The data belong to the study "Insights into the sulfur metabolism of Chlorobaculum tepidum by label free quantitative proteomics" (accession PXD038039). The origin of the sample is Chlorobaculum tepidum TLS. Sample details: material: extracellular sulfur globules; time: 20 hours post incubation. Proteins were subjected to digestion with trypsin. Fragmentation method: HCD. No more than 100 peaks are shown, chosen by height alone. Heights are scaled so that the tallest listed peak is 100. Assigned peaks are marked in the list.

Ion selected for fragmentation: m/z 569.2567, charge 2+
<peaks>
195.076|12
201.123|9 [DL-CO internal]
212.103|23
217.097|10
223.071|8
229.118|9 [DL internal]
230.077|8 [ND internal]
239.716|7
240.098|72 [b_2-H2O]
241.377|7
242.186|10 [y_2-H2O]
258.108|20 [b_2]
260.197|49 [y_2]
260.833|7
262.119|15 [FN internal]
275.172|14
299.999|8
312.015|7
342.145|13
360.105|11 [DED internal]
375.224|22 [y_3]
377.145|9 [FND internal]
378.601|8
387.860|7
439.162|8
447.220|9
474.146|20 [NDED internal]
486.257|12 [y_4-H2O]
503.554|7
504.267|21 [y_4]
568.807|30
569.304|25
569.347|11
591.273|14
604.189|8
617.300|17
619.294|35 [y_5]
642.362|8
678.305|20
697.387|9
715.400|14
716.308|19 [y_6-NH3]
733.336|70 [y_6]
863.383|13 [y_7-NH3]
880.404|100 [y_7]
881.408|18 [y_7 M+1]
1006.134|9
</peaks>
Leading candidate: EQFNDEDLK [99%]
Modified residues: none
Formula: C48H72N12O20
Calculated mass: 1136.4986 Da
Precursor mass error: +0.2 ppm
Intensity explained: 63%
Bonds covered: 6 of 8
Protein: Transcription termination/antitermination protein NusA (nusA, Q8KFT2)
Precursor neutral mass: 1136.499 Da